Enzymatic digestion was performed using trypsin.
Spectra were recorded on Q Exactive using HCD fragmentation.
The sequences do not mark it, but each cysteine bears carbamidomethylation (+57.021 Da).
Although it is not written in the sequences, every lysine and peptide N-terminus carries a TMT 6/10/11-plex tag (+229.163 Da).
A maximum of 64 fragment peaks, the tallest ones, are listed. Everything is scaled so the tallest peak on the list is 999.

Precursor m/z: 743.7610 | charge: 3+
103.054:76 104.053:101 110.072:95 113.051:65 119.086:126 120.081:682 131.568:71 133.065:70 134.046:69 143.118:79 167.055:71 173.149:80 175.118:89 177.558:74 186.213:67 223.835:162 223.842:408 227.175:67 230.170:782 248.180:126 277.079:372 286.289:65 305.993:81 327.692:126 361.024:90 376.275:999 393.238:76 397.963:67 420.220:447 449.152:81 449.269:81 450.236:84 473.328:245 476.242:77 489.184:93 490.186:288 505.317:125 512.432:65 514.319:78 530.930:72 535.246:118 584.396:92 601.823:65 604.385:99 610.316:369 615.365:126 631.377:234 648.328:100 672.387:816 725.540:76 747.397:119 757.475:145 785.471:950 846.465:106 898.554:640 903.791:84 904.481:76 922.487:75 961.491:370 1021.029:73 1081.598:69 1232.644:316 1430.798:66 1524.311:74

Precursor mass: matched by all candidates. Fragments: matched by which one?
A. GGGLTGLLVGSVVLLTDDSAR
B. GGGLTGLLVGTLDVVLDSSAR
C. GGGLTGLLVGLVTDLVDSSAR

Choice B (GGGLTGLLVGTLDVVLDSSAR).

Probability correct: 0.99
Peak annotations: 175.118: y1, 420.220: y4, 535.246: y5, 648.328: y6, 747.397: y7, 846.465: y8, 961.491: y9, 1232.644: y12, 514.319: b4, 615.365: b5, 672.387: b6, 785.471: b7, 898.554: b8, 757.475: a7, 230.170: tag ion